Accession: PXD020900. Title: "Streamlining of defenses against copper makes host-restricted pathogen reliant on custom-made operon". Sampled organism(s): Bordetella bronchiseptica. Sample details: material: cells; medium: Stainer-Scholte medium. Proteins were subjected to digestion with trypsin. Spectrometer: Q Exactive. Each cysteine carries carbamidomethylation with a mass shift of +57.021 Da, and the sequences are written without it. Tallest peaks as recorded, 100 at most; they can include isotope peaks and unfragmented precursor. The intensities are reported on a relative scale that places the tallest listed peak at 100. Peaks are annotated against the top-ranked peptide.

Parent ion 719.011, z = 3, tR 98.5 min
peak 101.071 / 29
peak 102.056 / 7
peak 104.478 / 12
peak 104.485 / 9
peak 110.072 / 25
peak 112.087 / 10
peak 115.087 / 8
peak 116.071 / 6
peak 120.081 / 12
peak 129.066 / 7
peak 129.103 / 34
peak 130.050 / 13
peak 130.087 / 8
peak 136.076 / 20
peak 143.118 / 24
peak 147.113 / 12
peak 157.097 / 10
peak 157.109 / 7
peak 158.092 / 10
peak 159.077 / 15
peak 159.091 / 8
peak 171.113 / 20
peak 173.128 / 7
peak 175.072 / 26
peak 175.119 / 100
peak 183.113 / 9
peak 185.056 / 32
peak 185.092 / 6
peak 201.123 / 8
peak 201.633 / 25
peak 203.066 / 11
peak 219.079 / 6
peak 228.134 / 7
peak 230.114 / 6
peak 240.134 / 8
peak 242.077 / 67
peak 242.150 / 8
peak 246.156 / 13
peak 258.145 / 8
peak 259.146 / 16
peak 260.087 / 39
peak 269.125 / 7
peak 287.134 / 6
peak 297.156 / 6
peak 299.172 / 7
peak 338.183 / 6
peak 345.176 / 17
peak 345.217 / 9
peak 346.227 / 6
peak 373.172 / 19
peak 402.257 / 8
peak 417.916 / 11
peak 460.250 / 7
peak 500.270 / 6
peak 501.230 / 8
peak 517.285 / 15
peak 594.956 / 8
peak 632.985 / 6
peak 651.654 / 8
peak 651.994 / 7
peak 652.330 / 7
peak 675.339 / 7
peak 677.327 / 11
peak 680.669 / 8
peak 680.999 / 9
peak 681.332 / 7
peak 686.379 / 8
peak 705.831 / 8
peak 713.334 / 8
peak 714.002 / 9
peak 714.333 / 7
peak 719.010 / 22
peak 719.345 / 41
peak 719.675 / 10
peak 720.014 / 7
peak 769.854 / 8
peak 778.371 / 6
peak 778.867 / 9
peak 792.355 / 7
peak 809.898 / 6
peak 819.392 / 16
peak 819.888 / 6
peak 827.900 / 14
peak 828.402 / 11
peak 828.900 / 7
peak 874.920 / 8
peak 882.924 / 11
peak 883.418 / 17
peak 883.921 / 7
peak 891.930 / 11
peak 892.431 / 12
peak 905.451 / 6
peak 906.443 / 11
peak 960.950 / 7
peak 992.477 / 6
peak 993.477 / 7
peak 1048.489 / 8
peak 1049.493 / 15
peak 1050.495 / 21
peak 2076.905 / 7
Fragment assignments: 101.071: immonium Q; 102.056: immonium E; 112.087: immonium R-NH3; 136.076: immonium Y; 143.118: internal-GL-CO; 157.109: y1-H2O; 158.092: y1-NH3; 171.113: internal-GL; 175.072: a2; 175.119: y1; 185.056: b2-H2O; 201.633: y3^2+; 203.066: b2; 228.134: internal-QV; 240.134: internal-SGL-H2O; 242.077: b3-H2O; 242.150: internal-LQ; 258.145: internal-SGL; 259.146: y4^2+; 260.087: b3; 299.172: internal-GLQ; 345.176: a4; 373.172: b4; 402.257: y3; 501.230: b5; 517.285: y4; 651.654: y16^3+; 651.994: y16^3+ isotope; 652.330: y16^3+ 2nd isotope; 680.669: y17^3+; 680.999: y17^3+ isotope; 681.332: y17^3+ 2nd isotope; 705.831: y11-NH3^2+; 713.334: parent-NH3^3+; 719.010: parent^3+; 719.345: parent^3+ isotope; 719.675: parent^3+ 2nd isotope; 720.014: parent^3+ 3rd isotope; 769.854: y12-NH3^2+; 778.371: y12^2+; 778.867: y12^2+ isotope; 819.392: y13-NH3^2+; 819.888: y13-NH3^2+ isotope; 827.900: y13^2+; 828.402: y13^2+ isotope; 828.900: y13^2+ 2nd isotope; 882.924: y14-H2O^2+; 883.418: y14-NH3^2+; 883.921: y14-NH3^2+ isotope; 891.930: y14^2+; 892.431: y14^2+ isotope
Peptide call: DSGLQVQYRPYSEDDARR, 99%
Modifications: none; Formula: C90H139N29O33; Matched intensity: 64%; Bonds covered: 9 of 17; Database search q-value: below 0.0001; Protein match: 3-beta hydroxysteroid dehydrogenase/isomerase family protein (L490_4978, A0ABR4RIZ2); Protein's organism: Bordetella bronchiseptica; Residues the ladder does not order: Q7-D14, A16-R17